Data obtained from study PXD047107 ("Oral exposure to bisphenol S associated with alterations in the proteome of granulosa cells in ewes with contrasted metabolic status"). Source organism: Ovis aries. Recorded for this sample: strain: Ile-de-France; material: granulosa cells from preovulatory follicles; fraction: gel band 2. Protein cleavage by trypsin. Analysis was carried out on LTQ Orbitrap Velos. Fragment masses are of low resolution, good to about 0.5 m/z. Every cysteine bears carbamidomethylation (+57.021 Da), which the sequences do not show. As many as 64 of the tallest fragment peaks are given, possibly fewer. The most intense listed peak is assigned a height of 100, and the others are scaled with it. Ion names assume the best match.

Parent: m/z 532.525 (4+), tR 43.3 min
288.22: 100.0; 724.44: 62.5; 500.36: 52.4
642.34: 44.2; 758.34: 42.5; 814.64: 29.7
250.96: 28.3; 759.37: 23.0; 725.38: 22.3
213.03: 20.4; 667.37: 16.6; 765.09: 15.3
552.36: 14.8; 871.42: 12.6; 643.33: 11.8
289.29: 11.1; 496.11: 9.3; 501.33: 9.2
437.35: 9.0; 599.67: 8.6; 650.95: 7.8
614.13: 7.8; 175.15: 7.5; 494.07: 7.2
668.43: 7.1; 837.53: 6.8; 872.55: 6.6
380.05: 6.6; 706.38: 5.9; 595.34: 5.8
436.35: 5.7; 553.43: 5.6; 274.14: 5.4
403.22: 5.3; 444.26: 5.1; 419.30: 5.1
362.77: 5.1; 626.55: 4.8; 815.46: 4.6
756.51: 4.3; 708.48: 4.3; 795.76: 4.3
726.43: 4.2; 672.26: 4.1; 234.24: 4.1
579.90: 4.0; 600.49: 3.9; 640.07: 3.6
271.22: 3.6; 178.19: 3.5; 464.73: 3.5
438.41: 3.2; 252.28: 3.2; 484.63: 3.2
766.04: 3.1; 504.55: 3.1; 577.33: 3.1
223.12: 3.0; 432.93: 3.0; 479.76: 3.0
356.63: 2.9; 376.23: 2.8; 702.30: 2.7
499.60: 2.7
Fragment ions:
m/z 175.15: y1
m/z 250.96: y4++
m/z 271.22: y2-NH3
m/z 288.22: y2
m/z 403.22: y3
m/z 496.11: y13+++
m/z 500.36: y4
m/z 501.33: y4 M+1
m/z 599.67: b10++
m/z 642.34: b5
m/z 643.33: b5 M+1
m/z 650.95: y11++
m/z 765.09: b13++
m/z 814.64: b14++
Matches:
1) LHEFDGKTRLESDVPDLR (prob. 99%)
Modified residues: none | Elemental formula: C92H147N27O31 | Monoisotopic mass: 2126.0756 Da | Intensity explained: 45% | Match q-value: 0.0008 | Precursor neutral mass: 2126.071 Da | Residues the ladder does not order: L1-D5, G6-K7, T8-L10, E11-D13